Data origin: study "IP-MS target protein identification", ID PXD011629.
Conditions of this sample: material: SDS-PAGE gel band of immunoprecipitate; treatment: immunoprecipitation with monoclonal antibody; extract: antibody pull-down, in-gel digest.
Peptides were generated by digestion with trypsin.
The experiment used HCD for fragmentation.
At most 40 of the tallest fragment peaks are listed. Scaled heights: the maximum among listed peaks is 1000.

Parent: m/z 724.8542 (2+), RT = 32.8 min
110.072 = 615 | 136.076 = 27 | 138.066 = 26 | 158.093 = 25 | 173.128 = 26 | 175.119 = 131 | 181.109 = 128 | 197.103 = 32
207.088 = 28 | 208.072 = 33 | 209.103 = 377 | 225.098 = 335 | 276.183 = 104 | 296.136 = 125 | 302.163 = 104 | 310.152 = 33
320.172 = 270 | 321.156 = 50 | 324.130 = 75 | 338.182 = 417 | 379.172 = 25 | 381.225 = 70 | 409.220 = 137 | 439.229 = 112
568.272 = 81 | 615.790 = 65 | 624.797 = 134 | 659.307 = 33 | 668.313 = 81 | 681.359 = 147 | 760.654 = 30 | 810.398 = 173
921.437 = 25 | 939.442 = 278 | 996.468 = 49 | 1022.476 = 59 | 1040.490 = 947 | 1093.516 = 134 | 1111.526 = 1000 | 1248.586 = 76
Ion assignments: 110.072 [imm(H)]; 136.076 [imm(Y)]; 158.093 [y1-NH3]; 173.128 [a2]; 175.119 [y1]; 181.109 [HA-CO internal]; 197.103 [SH-CO internal]; 207.088 [SH-H2O internal]; 209.103 [HA internal]; 225.098 [SH internal]; 296.136 [SHA internal]; 310.152 [HAT internal]; 320.172 [b3-H2O]; 321.156 [y2-NH3]; 338.182 [b3]; 381.225 [a4]; 409.220 [b4]; 439.229 [y3]; 568.272 [y4]; 615.790 [y10-H2O(2+)]; 624.797 [y10(2+)]; 659.307 [y11-H2O(2+)]; 668.313 [y11(2+)]; 681.359 [y5]; 810.398 [y6]; 921.437 [y7-H2O]; 939.442 [y7]; 1022.476 [y8-H2O]; 1040.490 [y8]; 1093.516 [b10-H2O]; 1111.526 [b10]; 1248.586 [y10]
Peptide: ISHATEELETYR - 0.99
Molecular formula: C62H97N17O23 | Calculated monoisotopic mass: 1447.6943 Da | Matched intensity: 93% | Backbone bonds with an ion: 11 of 11 | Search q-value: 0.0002